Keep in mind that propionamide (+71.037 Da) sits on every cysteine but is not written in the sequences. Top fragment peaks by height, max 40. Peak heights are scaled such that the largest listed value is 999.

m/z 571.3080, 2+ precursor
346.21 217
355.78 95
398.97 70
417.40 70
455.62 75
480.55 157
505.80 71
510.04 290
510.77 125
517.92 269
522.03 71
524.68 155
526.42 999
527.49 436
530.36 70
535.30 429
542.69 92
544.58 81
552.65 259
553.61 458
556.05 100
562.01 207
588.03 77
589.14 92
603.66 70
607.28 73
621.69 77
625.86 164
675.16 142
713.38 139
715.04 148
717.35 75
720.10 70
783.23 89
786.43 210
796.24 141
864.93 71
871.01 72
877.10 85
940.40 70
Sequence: NAGLAAQGIGNR (0.90)
Mods: none
Precursor mass error: +1.3 ppm
Matched intensity: 13%
Cleavages seen: 3 of 11
Neutral mass: 1140.601 Da
Annotated peaks:
355.78: b4
398.97: a5
562.01: precursor-H2O++
715.04: y7
786.43: y8
796.24: b9

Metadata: Derived from Desulfovibrio falkowii. The sample: strain: G11 (DSM 7057); material: cells; medium: heterotrophic (acetate/H2/CO2/sulphate); time: late exponential phase. The proteins underwent trypsin digestion. Fragment spectra were generated by CID and measured on LTQ Orbitrap. Fragments were measured at unit resolution, so match them within 0.5 m/z.